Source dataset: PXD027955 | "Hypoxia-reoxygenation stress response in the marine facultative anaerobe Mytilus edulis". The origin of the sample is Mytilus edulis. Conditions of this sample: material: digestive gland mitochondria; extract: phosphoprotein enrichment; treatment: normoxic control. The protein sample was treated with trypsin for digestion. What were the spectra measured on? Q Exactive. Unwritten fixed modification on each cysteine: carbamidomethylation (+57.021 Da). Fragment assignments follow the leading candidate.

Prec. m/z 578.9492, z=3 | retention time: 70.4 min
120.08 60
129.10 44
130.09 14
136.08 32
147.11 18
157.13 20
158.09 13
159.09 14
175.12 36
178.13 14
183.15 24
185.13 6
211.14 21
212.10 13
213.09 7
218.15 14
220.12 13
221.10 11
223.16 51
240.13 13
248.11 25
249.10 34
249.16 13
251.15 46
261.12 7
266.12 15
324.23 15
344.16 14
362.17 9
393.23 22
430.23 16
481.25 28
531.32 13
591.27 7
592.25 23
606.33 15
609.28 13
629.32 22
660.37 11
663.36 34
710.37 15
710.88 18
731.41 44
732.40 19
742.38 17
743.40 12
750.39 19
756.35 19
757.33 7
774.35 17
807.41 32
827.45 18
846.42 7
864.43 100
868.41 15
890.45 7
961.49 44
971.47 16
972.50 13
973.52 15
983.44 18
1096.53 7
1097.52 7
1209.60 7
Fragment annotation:
| m/z | ion |
|---|---|
| 175.12 | y1 +R |
| 393.23 | y3 +FA |
| 606.33 | y5 +NV |
| 663.36 | y6 +G |
| 750.39 | y7 +S |
| 807.41 | y8 +G |
| 864.43 | y9 +G |
| 961.49 | y10 +P |
| 481.25 | y10^2 |
| 1209.60 | y12 +TF |
| 266.12 | b2 +QH |
| 774.35 | b6 |
| 158.09 | y1-NH3 |
| 846.42 | y9-H2O |
| 248.11 | b2-H2O |
| 249.10 | b2-NH3 |
| 609.28 | b5-H2O |
| 756.35 | b6-H2O |
| 757.33 | b6-NH3 |
| 212.10 | internal PGG |
| 261.12 | internal PY |
| 120.08 | immonium F |
| 136.08 | immonium Y |
Call: QHPYTFPGGSGNVFAR (99%)
PTMs: none
Calculated mass: 1733.8274 Da
Mass error: -0.9 ppm
Protein match: Polypeptide N-acetylgalactosaminyltransferase (MEDL_2919, A0A8S3PXW3)